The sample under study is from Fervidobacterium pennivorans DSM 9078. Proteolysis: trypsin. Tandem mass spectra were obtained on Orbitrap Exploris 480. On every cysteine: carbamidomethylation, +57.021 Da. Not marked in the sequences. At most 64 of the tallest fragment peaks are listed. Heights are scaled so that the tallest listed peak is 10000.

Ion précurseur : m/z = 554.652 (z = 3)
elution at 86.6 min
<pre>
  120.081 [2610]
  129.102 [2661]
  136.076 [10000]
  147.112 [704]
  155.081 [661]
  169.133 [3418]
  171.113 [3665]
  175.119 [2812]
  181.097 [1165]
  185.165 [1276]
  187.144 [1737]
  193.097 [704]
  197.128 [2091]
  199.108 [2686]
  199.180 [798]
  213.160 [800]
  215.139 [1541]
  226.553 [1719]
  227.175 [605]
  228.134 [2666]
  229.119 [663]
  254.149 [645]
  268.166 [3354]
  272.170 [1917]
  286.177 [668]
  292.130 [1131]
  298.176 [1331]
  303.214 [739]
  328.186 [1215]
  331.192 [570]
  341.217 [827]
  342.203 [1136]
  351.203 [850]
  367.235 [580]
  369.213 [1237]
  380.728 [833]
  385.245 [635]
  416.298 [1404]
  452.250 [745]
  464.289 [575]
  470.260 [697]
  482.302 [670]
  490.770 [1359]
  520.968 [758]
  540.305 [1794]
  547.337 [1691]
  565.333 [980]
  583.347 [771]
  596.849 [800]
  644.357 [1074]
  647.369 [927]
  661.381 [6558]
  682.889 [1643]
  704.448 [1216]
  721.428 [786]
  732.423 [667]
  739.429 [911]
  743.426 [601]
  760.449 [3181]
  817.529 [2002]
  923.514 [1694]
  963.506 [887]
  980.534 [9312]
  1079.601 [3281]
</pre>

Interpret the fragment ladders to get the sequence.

Taking the precursor at m/z 554.652 with its charge of 3+, we get a neutral mass of 1660.934 Da.

Beginning at water plus a proton (19.018), read the y ions from the C-terminus:
y1 175.119: +156.101 = R
y2 303.214: +128.095 = K
y3 416.298: +113.084 = L/I
y4 547.337: +131.039 = M
y5 661.381: +114.044 = N
y6 760.449: +99.068 = V
y7 923.514: +163.065 = Y
y8 980.534: +57.020 = G
y9 1079.601: +99.067 = V
From the final y ion to the full peptide (MH+): 582.34 = an unassigned stretch

The b series goes from the N-terminus, and its starting value is a proton (1.007):
b2 199.108: +198.101 = perhaps P + T (order unknown)
b3 298.176: +99.068 = V
b4 369.213: +71.037 = A
b5 470.260: +101.047 = T
b6 583.347: +113.087 = L/I
b ion 739.429: +156.082 = perhaps R, or G + V (order unknown)

Putting the steps together: [198.101 Da]VATLVGYVNMLKR. This is not a full sequence. Read L as L or I.

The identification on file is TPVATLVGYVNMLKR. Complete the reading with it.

The gap of 198.101 is TP, calculated 198.100.
Calculated mass 1660.933 Da; observed 1660.934 Da.

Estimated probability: 99%
Interpreted peaks:
175.119  y1
303.214  y2
416.298  y3
547.337  y4
661.381  y5
331.192  y5++
760.449  y6
380.728  y6++
923.514  y7
980.534  y8
490.770  y8++
1079.601  y9
540.305  y9++
596.849  y10++
647.369  y11++
682.889  y12++
732.423  y13++
520.968  y14+++
199.108  b2
298.176  b3
369.213  b4
470.260  b5
583.347  b6
739.429  b8
644.357  y5-NH3
743.426  y6-NH3
963.506  y8-NH3
181.097  b2-H2O
351.203  b4-H2O
452.250  b5-H2O
565.333  b6-H2O
721.428  b8-H2O
171.113  a2
341.217  a4
169.133  internal PV-CO
185.165  internal LV-CO
187.144  internal TL-CO
197.128  internal PV
213.160  internal LV
215.139  internal TL
268.166  internal PVA
286.177  internal ATL
385.245  internal VATL
136.076  imm(Y)